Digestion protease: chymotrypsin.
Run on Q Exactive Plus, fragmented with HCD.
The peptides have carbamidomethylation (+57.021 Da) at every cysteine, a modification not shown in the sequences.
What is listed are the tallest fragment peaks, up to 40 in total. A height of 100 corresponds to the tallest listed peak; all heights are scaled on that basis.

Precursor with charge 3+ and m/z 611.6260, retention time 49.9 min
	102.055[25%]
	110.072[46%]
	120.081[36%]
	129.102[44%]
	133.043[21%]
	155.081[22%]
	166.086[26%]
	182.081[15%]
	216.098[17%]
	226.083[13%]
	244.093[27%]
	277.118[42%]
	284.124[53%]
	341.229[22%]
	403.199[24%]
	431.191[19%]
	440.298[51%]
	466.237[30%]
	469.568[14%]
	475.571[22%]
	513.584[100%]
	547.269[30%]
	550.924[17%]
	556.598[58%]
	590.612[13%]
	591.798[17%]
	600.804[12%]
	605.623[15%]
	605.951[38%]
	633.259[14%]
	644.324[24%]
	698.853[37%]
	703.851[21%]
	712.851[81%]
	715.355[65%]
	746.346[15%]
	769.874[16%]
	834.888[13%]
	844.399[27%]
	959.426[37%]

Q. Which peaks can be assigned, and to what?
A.
* 102.055 = imm. E
* 110.072 = imm. H
* 120.081 = imm. F
* 133.043 = imm. C(cam)
* 166.086 = y1
* 216.098 = int(NE-CO)
* 226.083 = int(NE-H2O)
* 244.093 = int(NE)
* 277.118 = y2-H2O
* 341.229 = b3
* 440.298 = b4
* 591.798 = b10-H2O^2+
* 600.804 = b10^2+
* 605.623 = p-H2O^3+
* 605.951 = p-NH3^3+
* 633.259 = y5
* 644.324 = b11^2+
* 703.851 = b12-H2O^2+
* 712.851 = b12^2+
* 715.355 = b6
* 746.346 = y6
* 769.874 = b13^2+
* 844.399 = b7
* 959.426 = b8

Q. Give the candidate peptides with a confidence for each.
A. RIAVCDEDKLSHNEF [confident, 99%]

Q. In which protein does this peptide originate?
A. Double C2-like domain-containing protein alpha (DOC2A, Q14183), residues 176 to 190.

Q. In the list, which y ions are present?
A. y1, y5 and y6.